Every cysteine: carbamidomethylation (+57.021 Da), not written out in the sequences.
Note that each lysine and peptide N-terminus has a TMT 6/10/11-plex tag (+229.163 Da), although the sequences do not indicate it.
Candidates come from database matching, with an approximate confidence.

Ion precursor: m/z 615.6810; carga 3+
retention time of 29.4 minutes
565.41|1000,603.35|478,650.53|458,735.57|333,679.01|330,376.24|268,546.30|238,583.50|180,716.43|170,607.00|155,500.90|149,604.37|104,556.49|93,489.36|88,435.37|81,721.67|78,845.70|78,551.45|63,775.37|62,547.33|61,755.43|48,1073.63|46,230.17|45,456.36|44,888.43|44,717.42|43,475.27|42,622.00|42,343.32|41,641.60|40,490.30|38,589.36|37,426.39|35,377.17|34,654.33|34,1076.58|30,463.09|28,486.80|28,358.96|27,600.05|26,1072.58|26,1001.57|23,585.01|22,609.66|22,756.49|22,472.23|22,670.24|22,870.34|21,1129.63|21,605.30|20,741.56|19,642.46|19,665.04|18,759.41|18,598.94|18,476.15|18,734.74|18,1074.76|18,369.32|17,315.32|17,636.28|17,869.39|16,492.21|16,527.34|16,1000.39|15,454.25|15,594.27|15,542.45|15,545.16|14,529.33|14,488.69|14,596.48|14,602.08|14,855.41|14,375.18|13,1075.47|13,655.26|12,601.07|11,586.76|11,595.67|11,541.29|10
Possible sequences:
1. SHSITNMEIGGLK: 0.99
PTMs: only the fixed ones
Monoisotopic mass: 1844.0232 Da
Explained intensity: 69%
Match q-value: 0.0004
From protein: Erbin (ERBIN, Q96RT1)
Position in protein: 870-882
Observed mass: 1844.021 Da
Residues whose order the peaks leave open: S1-I4
Fragment annotation: y1 at 376.24, y2 at 489.36, y4 at 603.35, y5 at 716.43, b4 at 654.33, b5 at 755.43, b6++ at 435.37, b7++ at 500.90, b8 at 1129.63, b8++ at 565.41, b9++ at 622.00, b10++ at 650.53, b11++ at 679.01, b12++ at 735.57, y8-H2O at 1072.58, b8-H2O++ at 556.49, y3 or y8++ at 546.30, y1 isotope at 377.17, y2 isotope at 490.30, y4 isotope at 604.37, b4 isotope at 655.26, y5 isotope at 717.42, b5 isotope at 756.49

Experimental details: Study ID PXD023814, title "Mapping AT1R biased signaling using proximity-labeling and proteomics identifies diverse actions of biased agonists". Source organism: Homo sapiens. The sample: material: cells (streptavidin-enriched proximity-labeled proteins); genotype: doxycycline-inducible AT1R-APEX overexpression; extract: biotin-streptavidin enrichment; method: TMT multiplexed labeling, Orbitrap. Digested with trypsin. Fragmentation was carried out by CID. Expect fragment mass errors of up to 0.5 m/z.